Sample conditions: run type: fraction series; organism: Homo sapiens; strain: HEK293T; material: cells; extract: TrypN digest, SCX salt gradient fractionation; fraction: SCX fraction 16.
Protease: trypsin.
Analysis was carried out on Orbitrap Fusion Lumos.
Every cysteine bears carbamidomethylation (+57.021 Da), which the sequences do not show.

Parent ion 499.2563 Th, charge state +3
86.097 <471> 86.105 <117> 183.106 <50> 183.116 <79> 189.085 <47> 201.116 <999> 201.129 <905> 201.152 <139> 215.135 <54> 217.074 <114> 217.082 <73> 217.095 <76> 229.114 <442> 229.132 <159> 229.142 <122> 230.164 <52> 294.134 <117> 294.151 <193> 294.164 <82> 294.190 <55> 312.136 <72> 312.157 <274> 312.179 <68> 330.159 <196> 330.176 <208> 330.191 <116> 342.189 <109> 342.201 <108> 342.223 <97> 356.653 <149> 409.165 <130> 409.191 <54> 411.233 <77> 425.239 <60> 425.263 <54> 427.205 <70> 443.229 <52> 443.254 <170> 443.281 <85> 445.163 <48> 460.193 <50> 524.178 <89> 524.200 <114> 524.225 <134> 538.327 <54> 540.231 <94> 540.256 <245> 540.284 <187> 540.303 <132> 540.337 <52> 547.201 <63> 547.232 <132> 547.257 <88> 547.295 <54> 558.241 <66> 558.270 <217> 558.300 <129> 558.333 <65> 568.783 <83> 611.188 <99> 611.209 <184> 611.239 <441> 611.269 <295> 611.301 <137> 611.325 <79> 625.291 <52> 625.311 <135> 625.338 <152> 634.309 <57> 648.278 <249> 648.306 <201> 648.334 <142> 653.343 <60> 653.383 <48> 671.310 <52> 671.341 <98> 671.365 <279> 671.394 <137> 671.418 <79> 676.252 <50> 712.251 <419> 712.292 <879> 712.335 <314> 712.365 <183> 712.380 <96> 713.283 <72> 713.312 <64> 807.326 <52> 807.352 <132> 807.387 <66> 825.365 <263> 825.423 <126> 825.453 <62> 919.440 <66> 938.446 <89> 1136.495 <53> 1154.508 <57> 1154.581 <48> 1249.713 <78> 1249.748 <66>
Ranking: {"DIISELLTSDDM(+15.99)K": 0.99}
Monoisotopic mass: 1494.7123 Da
Error: +23.2 ppm
Explained intensity: 41%
Cleavages seen: 9 of 12
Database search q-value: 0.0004
Order taken from the database: D1-I2, S4-E5, M12-K13
Ion assignments:
mz,ion
294.151,y2
409.165,y3
524.200,y4
611.239,y5
712.292,y6
356.653,y6(2+)
825.365,y7
938.446,y8
1154.508,y10
634.309,y11(2+)
229.114,b2
342.201,b3
558.270,b5
671.365,b6
547.232,y5-64
648.278,y6-64
807.352,y7-18
1136.495,y10-18
568.783,y10-18(2+)
625.311,y11-18(2+)
411.233,b4-18
540.256,b5-18
653.343,b6-18
201.129,a2
443.254,int(IISE)
86.097,imm(L/I)